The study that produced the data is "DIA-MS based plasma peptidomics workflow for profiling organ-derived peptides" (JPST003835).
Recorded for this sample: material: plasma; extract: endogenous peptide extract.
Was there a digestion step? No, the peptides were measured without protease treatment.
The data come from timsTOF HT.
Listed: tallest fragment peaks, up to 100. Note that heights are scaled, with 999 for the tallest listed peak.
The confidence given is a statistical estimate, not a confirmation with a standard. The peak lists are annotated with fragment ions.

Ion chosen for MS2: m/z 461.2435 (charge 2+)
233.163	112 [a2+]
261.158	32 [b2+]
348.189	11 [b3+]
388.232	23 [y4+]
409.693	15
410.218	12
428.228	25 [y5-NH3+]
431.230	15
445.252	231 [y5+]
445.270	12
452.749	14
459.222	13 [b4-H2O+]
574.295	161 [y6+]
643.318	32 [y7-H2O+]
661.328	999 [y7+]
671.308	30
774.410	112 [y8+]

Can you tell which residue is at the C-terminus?
Arginine [R].

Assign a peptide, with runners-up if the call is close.
FLSEGGGVR (90%)